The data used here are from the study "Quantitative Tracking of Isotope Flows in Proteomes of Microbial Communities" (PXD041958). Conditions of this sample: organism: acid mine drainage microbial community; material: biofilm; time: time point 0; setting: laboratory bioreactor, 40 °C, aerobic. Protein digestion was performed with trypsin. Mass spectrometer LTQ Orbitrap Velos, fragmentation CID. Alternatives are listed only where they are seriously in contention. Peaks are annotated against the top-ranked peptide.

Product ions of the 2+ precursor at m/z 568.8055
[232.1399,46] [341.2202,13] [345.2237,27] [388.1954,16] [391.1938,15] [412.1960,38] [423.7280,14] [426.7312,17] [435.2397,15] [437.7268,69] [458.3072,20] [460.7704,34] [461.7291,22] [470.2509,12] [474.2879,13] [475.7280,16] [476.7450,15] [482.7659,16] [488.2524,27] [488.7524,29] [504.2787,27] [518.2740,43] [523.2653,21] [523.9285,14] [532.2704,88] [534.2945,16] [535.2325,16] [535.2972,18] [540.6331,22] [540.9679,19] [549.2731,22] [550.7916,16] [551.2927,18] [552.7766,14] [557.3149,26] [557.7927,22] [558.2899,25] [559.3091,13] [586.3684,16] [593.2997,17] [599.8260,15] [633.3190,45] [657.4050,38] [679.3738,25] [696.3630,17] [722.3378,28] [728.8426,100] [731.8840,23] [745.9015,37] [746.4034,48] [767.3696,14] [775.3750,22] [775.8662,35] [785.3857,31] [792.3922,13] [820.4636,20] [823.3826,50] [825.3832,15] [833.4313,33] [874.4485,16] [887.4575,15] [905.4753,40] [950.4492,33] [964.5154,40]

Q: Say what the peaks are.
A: 232.1399 -> y2 +GR; 345.2237 -> y3 +L; 458.3072 -> y4 +I; 586.3684 -> y5 +Q; 657.4050 -> y6 +A; 820.4636 -> y7 +Y; 964.5154 -> y9 +GS; 482.7659 -> y9(2+); 518.2740 -> y10(2+) +A; 792.3922 -> b8; 905.4753 -> b9 +L; 775.3750 -> b8-NH3; 887.4575 -> b9-H2O

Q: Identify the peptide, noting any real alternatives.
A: {"TAGSYAQILGR": "firm, 99%"}